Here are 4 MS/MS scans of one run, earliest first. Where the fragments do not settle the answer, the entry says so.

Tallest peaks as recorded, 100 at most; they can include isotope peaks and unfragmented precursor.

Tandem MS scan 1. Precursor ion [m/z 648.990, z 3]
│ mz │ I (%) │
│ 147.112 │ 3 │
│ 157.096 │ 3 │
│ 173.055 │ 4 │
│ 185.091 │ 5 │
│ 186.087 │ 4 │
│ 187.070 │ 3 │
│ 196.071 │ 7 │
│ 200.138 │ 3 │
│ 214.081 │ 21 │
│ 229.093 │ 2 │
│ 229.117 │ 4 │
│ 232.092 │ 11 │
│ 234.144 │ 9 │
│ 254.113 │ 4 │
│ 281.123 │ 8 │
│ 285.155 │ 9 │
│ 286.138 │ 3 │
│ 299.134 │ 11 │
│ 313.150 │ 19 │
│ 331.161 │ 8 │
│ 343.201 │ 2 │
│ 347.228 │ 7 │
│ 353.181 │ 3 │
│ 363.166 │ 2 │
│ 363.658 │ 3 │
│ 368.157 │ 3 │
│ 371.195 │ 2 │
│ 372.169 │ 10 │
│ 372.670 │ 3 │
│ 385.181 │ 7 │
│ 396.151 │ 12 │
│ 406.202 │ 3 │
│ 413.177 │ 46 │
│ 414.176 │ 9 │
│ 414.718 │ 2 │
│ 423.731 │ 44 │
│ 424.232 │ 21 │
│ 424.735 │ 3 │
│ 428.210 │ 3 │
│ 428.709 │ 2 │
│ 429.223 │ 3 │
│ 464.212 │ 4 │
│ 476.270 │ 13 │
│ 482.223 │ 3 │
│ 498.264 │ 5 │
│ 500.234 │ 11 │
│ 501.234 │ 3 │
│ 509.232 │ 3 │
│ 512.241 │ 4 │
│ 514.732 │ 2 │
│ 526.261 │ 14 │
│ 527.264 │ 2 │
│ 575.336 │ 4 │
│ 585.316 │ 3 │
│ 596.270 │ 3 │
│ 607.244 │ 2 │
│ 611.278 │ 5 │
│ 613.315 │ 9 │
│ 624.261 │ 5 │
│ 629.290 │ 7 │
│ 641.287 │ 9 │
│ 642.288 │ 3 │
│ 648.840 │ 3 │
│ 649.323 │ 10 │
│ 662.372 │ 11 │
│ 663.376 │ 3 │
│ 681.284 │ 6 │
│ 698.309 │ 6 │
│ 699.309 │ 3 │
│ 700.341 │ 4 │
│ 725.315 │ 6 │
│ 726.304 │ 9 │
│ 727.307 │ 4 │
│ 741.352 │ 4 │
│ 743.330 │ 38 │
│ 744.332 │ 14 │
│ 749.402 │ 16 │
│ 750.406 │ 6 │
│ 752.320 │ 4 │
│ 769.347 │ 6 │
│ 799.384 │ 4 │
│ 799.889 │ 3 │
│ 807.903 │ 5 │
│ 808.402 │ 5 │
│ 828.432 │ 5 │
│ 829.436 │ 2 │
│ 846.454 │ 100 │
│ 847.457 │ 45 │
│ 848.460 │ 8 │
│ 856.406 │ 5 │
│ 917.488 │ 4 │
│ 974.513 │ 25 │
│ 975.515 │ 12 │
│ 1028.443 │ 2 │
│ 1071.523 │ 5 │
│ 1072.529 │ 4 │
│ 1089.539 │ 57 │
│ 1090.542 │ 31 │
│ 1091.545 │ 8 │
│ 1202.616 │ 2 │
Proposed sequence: [Carbamidomethyl]-SSVPSNNIDGAPSSVELSK
Confidence in the match: 0.75
Close rivals: -
Peak annotations: y1 (147.112), int. PS-CO (157.096), int. DG (173.055), int. PS (185.091), b2-H2O (214.081), int. NN (229.093), int. ID (229.117), b2 (232.092), y2 (234.144), int. PSN-H2O (281.123), int. IDG (286.138), int. PSN (299.134), b3-H2O (313.150), b3 (331.161), y3 (347.228), int. PSNN (413.177), y8²⁺ (423.731), y8²⁺ 13C (424.232), y8²⁺ 13C2 (424.735), b4 (428.210), y4 (476.270), int. PSSVE (500.234), int. PSSVE 13C (501.234), int. PSNNI (526.261), int. PSNNI 13C (527.264), y5 (575.336), b6-H2O (611.278), int. PSSVEL (613.315), b6 (629.290), int. PSNNID (641.287), int. PSNNID 13C (642.288), y6 (662.372), y6 13C (663.376), b7-H2O (725.315), b7-NH3 (726.304), b7-NH3 13C (727.307), b7 (743.330), b7 13C (744.332), y7 (749.402), y7 13C (750.406), y16-NH3²⁺ (799.384), y16-NH3²⁺ 13C (799.889), y16²⁺ (807.903), y16²⁺ 13C (808.402), y8-H2O (828.432), y8-H2O 13C (829.436), y8 (846.454), y8 13C (847.457), y8 13C2 (848.460), b8 (856.406), y9 (917.488), y10 (974.513), y10 13C (975.515), y11-H2O (1071.523), y11-H2O 13C (1072.529), y11 (1089.539), y11 13C (1090.542), y11 13C2 (1091.545), y12 (1202.616)

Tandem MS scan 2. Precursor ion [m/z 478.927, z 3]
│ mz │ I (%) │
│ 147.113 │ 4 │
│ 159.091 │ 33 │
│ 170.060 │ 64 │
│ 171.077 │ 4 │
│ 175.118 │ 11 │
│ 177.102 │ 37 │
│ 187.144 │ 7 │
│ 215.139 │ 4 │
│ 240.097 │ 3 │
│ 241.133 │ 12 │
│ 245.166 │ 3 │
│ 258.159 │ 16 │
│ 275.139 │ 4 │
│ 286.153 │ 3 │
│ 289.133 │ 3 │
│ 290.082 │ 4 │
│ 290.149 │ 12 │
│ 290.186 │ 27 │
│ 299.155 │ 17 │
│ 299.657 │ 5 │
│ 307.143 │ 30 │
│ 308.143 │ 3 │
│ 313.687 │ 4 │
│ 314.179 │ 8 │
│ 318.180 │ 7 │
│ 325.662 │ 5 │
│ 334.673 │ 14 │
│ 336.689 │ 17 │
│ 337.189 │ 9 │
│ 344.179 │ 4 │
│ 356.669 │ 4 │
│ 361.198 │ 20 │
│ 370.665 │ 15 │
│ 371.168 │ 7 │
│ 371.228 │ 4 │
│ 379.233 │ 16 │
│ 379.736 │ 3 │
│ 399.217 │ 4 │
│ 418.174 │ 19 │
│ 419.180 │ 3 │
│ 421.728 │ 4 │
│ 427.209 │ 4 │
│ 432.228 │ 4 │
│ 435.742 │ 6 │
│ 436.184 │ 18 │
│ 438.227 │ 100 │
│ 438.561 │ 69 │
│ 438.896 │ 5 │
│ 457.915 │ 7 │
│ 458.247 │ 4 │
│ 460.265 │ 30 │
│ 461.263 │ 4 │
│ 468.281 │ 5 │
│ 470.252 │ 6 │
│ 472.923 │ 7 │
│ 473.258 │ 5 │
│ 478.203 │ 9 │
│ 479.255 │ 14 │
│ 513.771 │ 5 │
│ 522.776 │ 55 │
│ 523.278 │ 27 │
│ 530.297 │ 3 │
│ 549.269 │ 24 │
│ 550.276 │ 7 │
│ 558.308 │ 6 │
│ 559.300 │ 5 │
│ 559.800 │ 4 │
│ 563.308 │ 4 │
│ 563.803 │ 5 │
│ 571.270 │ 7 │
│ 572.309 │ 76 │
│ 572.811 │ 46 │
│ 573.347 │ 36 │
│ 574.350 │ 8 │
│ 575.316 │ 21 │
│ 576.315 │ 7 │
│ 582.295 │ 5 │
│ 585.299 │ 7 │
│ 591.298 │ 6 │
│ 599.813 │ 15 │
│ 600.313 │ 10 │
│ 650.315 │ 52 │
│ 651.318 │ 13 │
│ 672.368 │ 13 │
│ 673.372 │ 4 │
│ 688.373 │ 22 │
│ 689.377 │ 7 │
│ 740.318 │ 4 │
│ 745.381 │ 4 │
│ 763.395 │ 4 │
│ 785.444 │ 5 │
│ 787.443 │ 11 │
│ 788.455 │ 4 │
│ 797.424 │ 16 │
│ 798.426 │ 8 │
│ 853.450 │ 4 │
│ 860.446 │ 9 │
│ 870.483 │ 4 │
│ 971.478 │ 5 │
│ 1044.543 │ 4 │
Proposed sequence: [Carbamidomethyl]-FLKEPLTLEC[Carbamidomethyl]K
Confidence in the match: 0.85
Close rivals: -
Mods: carbamidomethylation on the N-terminus and carbamidomethylation on C10
Chemical formula: C65H107N15O19S
Intensity explained: 29%
Peak annotations: y1 (147.113), a1 (177.102), y4²⁺ (275.139), y2-H2O (289.133), a2 (290.186), y2 (307.143), y2 13C (308.143), b2 (318.180), y5²⁺ (325.662), b5²⁺ (336.689), b5²⁺ 13C (337.189), int. TLE (344.179), int. LKE (371.228), y3-H2O (418.174), y3-H2O 13C (419.180), y7-H2O²⁺ (421.728), y3 (436.184), int. LKEP (468.281), parent-H2O³⁺ (472.923), parent-H2O³⁺ 13C (473.258), y4 (549.269), y4 13C (550.276), y9²⁺ (559.300), y9²⁺ 13C (559.800), b4 (575.316), b4 13C (576.315), y5 (650.315), y5 13C (651.318), b5 (672.368), b5 13C (673.372), y6-H2O (745.381), y6 (763.395), y7 (860.446), y8-H2O (971.478)

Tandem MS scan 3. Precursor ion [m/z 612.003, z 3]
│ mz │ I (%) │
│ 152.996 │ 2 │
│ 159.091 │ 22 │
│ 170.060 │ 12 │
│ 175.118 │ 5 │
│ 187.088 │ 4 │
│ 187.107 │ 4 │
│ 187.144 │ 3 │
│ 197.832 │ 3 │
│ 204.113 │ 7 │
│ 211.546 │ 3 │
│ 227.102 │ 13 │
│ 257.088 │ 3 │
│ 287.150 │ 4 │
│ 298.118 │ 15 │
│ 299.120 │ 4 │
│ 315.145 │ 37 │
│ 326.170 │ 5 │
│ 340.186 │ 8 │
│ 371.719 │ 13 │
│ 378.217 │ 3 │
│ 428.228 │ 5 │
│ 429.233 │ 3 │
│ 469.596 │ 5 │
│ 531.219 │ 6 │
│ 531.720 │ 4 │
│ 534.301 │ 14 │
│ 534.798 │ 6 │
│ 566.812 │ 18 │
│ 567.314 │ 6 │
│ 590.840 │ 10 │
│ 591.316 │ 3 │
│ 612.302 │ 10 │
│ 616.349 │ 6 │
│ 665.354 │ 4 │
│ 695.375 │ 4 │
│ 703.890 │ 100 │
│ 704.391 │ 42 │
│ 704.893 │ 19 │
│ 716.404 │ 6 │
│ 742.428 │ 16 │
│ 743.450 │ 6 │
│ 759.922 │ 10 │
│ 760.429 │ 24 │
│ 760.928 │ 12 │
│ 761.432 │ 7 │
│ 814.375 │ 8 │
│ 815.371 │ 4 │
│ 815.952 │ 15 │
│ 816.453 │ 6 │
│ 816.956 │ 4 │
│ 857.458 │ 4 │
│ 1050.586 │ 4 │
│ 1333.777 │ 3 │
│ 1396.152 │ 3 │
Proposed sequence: WQIPEIPLN[Deamidated]GSPGRLR
Confidence in the match: 0.90
Close rivals: -
Mods: deamidation on N9
Chemical formula: C83H132N24O23
Intensity explained: 74%
Peak annotations: Imm-W (159.091), y1 (175.118), int. PE (227.102), a2 (287.150), b2-NH3 (298.118), b2-NH3 13C (299.120), b2 (315.145), int. PLN[Deamidated] (326.170), int. IPE (340.186), y7²⁺ (371.719), b3 (428.228), y13³⁺ (469.596), y10²⁺ (534.301), y10²⁺ 13C (534.798), y11²⁺ (590.840), y13-NH3²⁺ (695.375), y13²⁺ (703.890), y13²⁺ 13C (704.391), y13²⁺ 13C2 (704.893), y7 (742.428), y14²⁺ (760.429), y14²⁺ 13C (760.928), y14²⁺ 13C2 (761.432), y15-NH3²⁺ (815.952), y15-NH3²⁺ 13C (816.453), y15-NH3²⁺ 13C2 (816.956), y8 (857.458)

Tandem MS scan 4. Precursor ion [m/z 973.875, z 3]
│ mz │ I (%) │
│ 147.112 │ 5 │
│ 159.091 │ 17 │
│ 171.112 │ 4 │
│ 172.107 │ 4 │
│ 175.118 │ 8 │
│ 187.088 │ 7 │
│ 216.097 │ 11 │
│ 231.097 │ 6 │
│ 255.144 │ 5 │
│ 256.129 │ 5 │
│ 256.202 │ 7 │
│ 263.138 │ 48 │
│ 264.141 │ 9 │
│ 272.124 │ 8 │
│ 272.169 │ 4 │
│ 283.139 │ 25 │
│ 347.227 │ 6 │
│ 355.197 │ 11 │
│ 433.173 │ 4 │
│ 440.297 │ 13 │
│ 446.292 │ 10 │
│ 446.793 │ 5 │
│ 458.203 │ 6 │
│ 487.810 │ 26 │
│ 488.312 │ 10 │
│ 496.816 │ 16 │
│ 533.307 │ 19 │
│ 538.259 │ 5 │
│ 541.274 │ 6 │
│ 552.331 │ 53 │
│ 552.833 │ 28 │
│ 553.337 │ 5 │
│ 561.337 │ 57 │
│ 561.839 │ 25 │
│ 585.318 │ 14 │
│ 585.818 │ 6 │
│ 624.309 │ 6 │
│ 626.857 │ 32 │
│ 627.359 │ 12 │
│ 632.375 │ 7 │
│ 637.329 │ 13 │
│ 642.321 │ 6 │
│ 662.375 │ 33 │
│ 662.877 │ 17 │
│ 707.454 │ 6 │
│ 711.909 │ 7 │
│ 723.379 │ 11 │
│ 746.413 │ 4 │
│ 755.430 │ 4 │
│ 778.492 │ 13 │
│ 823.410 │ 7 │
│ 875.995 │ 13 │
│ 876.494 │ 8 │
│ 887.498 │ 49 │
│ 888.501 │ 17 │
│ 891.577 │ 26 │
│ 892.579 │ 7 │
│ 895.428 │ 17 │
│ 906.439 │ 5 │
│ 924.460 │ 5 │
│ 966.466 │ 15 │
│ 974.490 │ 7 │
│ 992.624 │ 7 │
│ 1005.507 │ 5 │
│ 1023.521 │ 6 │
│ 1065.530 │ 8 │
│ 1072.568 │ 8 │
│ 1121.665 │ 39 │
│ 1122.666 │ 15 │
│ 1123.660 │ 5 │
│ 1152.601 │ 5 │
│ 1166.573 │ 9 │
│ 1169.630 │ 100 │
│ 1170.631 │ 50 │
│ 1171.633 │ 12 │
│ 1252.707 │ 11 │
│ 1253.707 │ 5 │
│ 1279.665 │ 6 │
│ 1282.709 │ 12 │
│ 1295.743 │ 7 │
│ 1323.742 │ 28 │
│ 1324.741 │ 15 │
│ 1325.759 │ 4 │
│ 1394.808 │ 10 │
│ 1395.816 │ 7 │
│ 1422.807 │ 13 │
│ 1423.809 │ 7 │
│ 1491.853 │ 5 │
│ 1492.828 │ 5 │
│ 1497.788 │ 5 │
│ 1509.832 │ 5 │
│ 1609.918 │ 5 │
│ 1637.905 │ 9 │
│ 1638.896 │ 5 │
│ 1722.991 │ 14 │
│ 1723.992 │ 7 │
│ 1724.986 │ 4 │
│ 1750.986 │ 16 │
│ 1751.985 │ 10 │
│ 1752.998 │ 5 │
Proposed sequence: [Carbamidomethyl]-ILRPGLAITEMAVSQLPGQPSAVWTVK
Confidence in the match: 0.75
Close rivals: -
Peak annotations: y1 (147.112), Imm-W (159.091), b1 (171.112), int. SQ (216.097), int. TE (231.097), int. PSA (256.129), a2 (256.202), int. PGQ (283.139), y3 (347.227), int. PSAV (355.197), int. TEMA (433.173), b3 (440.297), b8²⁺ (446.292), b8²⁺ 13C (446.793), b9-H2O²⁺ (487.810), b9-H2O²⁺ 13C (488.312), b9²⁺ (496.816), y4 (533.307), int. PGQPSA (538.259), int. PSAVW (541.274), b10-H2O²⁺ (552.331), b10-H2O²⁺ 13C (552.833), int. PGLAIT (553.337), b10²⁺ (561.337), b10²⁺ 13C (561.839), y11²⁺ (585.318), y11²⁺ 13C (585.818), b11²⁺ (626.857), b11²⁺ 13C (627.359), y5 (632.375), int. PSAVWT (642.321), b12²⁺ (662.375), b12²⁺ 13C (662.877), b6 (707.454), b13²⁺ (711.909), b14-H2O²⁺ (746.413), b14²⁺ (755.430), b7 (778.492), b16²⁺ (875.995), b16²⁺ 13C (876.494), y8 (887.498), y8 13C (888.501), b8 (891.577), b8 13C (892.579), b9 (992.624), y10 (1072.568), b10 (1121.665), b10 13C (1122.666), b10 13C2 (1123.660), y11-NH3 (1152.601), y11 (1169.630), y11 13C (1170.631), y11 13C2 (1171.633), b11 (1252.707), b11 13C (1253.707), y12 (1282.709), a12 (1295.743), b12 (1323.742), b12 13C (1324.741), a13 (1394.808), a13 13C (1395.816), b13 (1422.807), b13 13C (1423.809), b14-NH3 (1492.828), b14 (1509.832), b15 (1637.905), b15 13C (1638.896), a16 (1722.991), a16 13C (1723.992), a16 13C2 (1724.986), b16 (1750.986), b16 13C (1751.985), b16 13C2 (1752.998)

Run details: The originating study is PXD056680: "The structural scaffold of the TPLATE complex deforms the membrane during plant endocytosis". Sample organism: Arabidopsis thaliana. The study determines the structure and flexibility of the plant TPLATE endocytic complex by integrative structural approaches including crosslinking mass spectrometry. Purified TPLATE complex crosslinked with DSSO in solution, reduced, alkylated, Trypsin/LysC digested; nanoLC on 50 cm μPAC C18 column, Orbitrap Fusion Lumos data-dependent acquisition with stepped HCD. Protein cleavage by trypsin.